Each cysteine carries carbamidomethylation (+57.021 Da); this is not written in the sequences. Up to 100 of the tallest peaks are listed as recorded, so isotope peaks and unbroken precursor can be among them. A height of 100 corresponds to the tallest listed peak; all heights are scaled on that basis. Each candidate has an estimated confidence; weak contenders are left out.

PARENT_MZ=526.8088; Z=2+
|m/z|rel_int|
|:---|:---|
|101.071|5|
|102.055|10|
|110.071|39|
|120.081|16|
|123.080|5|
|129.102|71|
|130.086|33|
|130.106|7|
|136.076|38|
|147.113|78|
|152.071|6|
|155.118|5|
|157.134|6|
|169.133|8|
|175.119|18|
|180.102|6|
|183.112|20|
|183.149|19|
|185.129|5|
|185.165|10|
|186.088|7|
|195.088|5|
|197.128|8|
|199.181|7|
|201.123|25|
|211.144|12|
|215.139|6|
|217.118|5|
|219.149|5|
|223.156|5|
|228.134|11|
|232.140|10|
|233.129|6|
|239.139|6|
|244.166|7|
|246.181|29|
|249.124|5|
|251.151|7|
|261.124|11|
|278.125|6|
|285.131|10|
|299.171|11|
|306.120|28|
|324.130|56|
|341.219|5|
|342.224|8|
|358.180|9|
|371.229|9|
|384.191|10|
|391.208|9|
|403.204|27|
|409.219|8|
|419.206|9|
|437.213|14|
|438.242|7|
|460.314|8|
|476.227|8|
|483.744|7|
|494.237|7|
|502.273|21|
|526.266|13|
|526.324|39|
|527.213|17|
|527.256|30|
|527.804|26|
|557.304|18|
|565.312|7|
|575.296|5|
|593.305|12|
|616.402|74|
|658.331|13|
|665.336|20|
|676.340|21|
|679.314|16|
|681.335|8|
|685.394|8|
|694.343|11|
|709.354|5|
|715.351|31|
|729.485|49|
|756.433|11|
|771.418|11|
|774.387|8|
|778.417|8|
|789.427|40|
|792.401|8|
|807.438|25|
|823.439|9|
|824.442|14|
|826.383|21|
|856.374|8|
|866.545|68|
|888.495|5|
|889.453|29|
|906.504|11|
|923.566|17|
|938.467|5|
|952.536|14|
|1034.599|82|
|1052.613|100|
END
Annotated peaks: 147.113 [y1 +K], 246.181 [y2 +V], 460.314 [y4 +TL], 616.402 [y6 +GV], 729.485 [y7 +L], 866.545 [y8 +H], 923.566 [y9 +G], 324.130 [b3 +EGH], 437.213 [b4 +L], 494.237 [b5 +G], 593.305 [b6 +V], 807.438 [b8 +TL], 906.504 [b9 +V], 129.102 [y1-H2O], 130.086 [y1-NH3], 306.120 [b3-H2O], 419.206 [b4-H2O], 476.227 [b5-H2O], 575.296 [b6-H2O], 676.340 [b7-H2O], 789.427 [b8-H2O], 888.495 [b9-H2O], 102.055 [a1], 409.219 [a4], 565.312 [a6], 1052.613 [parent], 371.229 [int. LGVT], 110.071 [Imm-H], 130.106 [y1-H2O isotope]
Candidate peptides:
1. EGHLGVTLVK	0.99
Modifications: none; Formula: C47H81N13O14; Calculated mass: 1051.6026 Da; Bonds covered: 8 of 9; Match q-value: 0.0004; Measured neutral mass: 1051.603 Da

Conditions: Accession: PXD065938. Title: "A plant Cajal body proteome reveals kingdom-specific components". The sample derives from Nicotiana benthamiana. The proteins were cleaved with trypsin. Charge deconvolution was applied to those fragments whose charge was readable.